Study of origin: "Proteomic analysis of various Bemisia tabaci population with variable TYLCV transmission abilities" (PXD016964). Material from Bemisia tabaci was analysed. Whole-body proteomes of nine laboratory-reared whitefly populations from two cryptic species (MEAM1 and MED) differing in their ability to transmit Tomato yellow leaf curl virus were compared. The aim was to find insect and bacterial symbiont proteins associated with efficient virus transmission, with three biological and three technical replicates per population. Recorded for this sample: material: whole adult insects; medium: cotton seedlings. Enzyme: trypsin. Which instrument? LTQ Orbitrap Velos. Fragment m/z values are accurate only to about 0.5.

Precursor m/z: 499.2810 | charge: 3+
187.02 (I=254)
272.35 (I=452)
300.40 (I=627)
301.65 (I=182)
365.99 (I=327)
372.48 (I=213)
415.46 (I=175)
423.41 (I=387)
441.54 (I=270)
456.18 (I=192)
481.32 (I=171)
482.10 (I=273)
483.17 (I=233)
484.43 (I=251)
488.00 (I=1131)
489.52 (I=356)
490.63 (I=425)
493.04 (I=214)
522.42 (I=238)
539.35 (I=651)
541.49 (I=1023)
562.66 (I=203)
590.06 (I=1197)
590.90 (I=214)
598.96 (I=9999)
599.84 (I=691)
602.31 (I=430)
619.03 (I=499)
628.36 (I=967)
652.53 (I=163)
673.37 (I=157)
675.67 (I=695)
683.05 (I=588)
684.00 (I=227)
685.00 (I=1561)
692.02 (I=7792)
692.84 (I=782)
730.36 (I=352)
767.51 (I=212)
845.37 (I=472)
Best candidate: IWDTVNKEHLLK
Match probability: 99%
Formula: C69H110N18O19; Calculated monoisotopic mass: 1494.8195 Da; Precursor mass error: +1.1 ppm; Bond coverage: 6 of 11; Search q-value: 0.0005; Taxon: Bemisia tabaci; Stretches of unproven order: T4-V5, K7-L10, L11-K12
Peak assignments: 441.54 -> y7++; 541.49 -> y9++; 590.06 -> y10-H2O++; 598.96 -> y10++; 619.03 -> b10++; 692.02 -> y11++; 767.51 -> y6+